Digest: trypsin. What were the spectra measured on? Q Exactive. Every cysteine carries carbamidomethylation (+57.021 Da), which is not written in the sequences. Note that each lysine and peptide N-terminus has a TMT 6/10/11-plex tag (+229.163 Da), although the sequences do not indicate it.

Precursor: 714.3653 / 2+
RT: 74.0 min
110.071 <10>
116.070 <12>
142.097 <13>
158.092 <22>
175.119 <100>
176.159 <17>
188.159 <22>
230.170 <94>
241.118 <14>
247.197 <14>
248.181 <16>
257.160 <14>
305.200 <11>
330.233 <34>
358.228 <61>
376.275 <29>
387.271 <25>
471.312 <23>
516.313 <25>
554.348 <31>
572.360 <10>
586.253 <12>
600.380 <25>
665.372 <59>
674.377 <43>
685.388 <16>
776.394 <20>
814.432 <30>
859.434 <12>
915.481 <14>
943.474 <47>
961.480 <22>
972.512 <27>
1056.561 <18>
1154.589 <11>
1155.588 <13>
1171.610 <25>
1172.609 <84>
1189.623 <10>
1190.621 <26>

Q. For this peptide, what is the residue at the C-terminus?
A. Arginine [R].

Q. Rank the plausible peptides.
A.
- QIT[Phospho]MEELVR - near certain, 99%

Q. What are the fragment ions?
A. 158.092 -> y1-NH3; 175.119 -> y1; 230.170 -> intact tag; 257.160 -> y2-NH3; 330.233 -> a1; 358.228 -> b1; 387.271 -> y3; 471.312 -> b2; 516.313 -> y4; 554.348 -> b3-H3PO4; 665.372 -> parent-H3PO4++; 685.388 -> b4-H3PO4; 776.394 -> y6; 814.432 -> b5-H3PO4; 859.434 -> y7-H3PO4; 943.474 -> b6-H3PO4; 972.512 -> y8-H3PO4; 1056.561 -> b7-H3PO4

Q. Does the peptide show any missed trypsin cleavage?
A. Count: 0.

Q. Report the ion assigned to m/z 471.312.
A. The ion b2 accounts for m/z 471.312: the first 2 residues (QI), charge 1+.